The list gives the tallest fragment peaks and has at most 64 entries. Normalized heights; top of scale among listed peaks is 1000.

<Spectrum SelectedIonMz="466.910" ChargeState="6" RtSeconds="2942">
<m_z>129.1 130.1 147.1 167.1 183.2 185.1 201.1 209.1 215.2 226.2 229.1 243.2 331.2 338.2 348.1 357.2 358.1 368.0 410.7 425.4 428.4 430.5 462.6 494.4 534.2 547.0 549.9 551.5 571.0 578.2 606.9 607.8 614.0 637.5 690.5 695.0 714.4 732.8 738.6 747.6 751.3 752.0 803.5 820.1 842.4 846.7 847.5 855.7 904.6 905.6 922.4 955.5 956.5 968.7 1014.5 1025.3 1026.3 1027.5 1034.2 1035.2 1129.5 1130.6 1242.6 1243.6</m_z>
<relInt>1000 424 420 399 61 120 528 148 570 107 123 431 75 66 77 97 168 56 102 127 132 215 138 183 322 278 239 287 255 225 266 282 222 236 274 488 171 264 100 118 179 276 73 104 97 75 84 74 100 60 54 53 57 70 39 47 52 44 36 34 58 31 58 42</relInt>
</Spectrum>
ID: LEMDLKDLEAHIDTANKNREEAIK
Assignment confidence: very high
Modifications: none | Molecular formula: C118H198N34O42S | Calculated monoisotopic mass: 2795.4124 Da | Matched intensity: 47% | Backbone bonds with an ion: 14 of 23 | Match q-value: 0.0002 | Protein match: Myosin-9 (Myh9, Q8VDD5) | Protein positions: 1615-1638 | Protein's organism: Mus musculus | Observed mass: 2795.416 Da
Peak labels: 147.1 = y1 | 331.2 = y3 | 430.5 = y7 2+ | 494.4 = y8 2+ | 551.5 = y9 2+ | 637.5 = y11 2+ | 695.0 = y12 2+ | 751.3 = y13 2+ | 820.1 = y14 2+ | 547.0 = y14 3+ | 855.7 = y15 2+ | 614.0 = y16 3+ | 1034.2 = y18 2+ | 732.8 = y19 3+ | 243.2 = b2 | 129.1 = y1-H2O | 842.4 = y7-NH3 | 215.2 = a2 | 571.0 = y15 3+ or b10-H2O 2+

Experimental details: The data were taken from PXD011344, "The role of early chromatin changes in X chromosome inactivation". In terms of species, the sample is from Mus musculus. Protein cleavage by trypsin. Spectra were acquired by HCD fragmentation; the instrument was Orbitrap Fusion. Expect fragment mass errors of up to 0.5 m/z.